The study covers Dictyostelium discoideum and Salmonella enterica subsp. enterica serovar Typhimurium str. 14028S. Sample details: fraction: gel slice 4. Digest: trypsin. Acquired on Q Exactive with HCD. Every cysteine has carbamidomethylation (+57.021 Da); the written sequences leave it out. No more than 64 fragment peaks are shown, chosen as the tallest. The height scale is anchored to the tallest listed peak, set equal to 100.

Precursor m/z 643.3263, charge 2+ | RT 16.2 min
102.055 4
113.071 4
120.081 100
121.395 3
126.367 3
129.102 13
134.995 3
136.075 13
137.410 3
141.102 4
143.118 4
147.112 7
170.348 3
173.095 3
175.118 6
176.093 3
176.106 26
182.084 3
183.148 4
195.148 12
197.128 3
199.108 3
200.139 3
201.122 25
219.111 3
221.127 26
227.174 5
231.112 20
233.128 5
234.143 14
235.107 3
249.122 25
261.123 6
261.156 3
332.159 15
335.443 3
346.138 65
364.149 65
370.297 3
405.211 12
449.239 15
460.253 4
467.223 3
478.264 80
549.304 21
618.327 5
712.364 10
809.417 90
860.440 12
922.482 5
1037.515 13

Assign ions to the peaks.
{"120.081": "imm F", "809.417": "y7", "478.264": "y4", "346.138": "b3-H2O", "364.149": "b3", "221.127": "a2", "249.122": "b2", "549.304": "y5", "231.112": "b2-H2O", "332.159": "PYA internal", "234.143": "y2", "129.102": "y1-H2O", "136.075": "imm Y", "405.211": "y7 2+", "712.364": "y6", "147.112": "y1", "261.123": "PY internal", "233.128": "PY-CO internal", "460.253": "y4-H2O", "235.107": "YA internal"}

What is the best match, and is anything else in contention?
FTDIPYAPFSK
Assignment confidence: 99%